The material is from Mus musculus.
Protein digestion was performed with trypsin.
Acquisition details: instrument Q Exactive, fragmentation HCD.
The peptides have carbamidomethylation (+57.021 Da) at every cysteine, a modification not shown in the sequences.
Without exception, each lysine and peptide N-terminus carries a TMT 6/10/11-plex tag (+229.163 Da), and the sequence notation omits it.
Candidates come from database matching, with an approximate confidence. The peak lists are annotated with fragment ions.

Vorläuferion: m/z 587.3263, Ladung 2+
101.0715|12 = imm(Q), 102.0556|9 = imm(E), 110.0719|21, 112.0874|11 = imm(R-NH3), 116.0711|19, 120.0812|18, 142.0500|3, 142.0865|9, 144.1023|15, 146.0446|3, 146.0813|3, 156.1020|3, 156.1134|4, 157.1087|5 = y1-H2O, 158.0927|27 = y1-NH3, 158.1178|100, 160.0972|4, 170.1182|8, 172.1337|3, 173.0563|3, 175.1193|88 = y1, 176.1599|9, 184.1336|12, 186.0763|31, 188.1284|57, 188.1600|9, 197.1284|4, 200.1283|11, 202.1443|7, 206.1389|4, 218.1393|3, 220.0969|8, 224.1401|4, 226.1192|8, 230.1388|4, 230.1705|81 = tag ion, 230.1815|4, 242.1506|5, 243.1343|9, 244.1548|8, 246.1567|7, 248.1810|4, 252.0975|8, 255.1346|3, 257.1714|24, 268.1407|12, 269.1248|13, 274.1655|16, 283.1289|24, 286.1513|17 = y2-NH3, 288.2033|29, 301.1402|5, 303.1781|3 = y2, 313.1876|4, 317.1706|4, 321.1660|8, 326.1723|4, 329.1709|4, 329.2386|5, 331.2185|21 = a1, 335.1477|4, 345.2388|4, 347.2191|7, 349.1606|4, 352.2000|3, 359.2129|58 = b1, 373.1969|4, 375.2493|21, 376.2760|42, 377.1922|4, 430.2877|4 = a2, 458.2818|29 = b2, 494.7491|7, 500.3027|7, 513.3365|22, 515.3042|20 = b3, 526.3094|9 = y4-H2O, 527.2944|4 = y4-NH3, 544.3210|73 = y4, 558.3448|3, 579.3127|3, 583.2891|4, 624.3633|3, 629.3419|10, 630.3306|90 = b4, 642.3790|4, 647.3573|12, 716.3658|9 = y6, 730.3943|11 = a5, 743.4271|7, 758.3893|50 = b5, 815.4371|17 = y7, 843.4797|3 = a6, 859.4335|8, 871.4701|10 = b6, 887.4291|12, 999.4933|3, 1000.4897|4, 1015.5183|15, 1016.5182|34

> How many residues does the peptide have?
The peptide is 8 residues long.

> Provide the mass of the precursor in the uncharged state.
Computed: 1172.638 Da. Method: (m/z − 1.00728) × 2.

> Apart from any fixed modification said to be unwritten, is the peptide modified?
None to report.

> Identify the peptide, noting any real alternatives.
EVGDQLQR
Confidence in the match: secure, 99%

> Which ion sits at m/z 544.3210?
You are looking at y4 at m/z 544.3210, which corresponds to the last 4 residues (QLQR), charge 1+.

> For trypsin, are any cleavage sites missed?
No missed sites.

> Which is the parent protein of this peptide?
Soluble scavenger receptor cysteine-rich domain-containing protein SSC5D (Ssc5d, Q8BV57), residues 1297 to 1304.